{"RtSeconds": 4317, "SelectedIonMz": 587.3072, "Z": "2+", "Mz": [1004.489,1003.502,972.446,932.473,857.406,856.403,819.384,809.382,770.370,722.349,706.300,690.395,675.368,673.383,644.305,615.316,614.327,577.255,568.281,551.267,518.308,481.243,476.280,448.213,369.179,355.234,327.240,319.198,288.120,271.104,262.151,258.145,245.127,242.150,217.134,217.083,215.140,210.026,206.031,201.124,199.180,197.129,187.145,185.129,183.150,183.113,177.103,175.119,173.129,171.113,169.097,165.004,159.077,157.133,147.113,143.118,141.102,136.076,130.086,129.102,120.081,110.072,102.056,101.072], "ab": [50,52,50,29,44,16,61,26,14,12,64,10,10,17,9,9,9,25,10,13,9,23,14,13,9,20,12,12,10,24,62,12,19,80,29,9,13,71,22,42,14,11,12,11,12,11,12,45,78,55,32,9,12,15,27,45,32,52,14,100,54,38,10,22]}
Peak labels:
  175.119 y1
  262.151 y2
  448.213 y4
  577.255 y5
  706.300 y6
  819.384 y7
  932.473 y8
  1003.502 y9
  171.113 b2
  242.150 b3
  355.234 b4
  245.127 y2-NH3
  143.118 a2
  327.240 a4
  102.056 imm(E)
What it could be:
1. AVALIEEADSR	0.99
Mass error: -3.3 ppm | Explained intensity: 34% | Order not fixed by the main ion series: A1-V2, A8-D9

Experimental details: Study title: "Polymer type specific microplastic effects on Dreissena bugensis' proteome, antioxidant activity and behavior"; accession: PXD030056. The sample was taken from Dreissena rostriformis bugensis. Recorded for this sample: material: digestive gland. The enzyme used for digestion was trypsin. Tandem mass spectra were obtained on Q Exactive HF-X.